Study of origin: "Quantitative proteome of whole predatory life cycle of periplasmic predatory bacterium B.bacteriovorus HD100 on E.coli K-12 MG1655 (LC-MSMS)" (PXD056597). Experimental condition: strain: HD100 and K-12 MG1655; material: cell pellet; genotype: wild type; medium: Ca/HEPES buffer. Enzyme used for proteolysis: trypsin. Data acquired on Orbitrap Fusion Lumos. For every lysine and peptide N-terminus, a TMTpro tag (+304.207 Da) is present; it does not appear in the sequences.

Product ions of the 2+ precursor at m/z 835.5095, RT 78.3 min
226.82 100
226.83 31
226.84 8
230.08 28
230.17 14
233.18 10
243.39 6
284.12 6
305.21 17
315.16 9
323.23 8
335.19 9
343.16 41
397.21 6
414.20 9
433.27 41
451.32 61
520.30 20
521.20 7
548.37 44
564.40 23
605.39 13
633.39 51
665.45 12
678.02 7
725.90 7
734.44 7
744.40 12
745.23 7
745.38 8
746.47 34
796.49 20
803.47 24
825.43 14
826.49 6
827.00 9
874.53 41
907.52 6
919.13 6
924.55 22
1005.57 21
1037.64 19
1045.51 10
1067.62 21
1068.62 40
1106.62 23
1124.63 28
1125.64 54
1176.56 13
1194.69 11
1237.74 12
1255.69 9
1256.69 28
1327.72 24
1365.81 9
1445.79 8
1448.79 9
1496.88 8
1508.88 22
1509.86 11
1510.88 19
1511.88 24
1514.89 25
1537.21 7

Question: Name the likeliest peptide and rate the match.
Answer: QSLIQMTLK
P(correct): 99%

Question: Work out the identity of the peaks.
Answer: 451.32 y1; 564.40 y2; 665.45 y3; 796.49 y4; 924.55 y5; 1037.64 y6; 1237.74 y8; 433.27 b1; 520.30 b2; 633.39 b3; 746.47 b4; 874.53 b5; 1005.57 b6; 1106.62 b7; 907.52 y5-NH3; 605.39 a3; 826.49 prec-H2O++; 827.00 prec-NH3++; 305.21 whole tag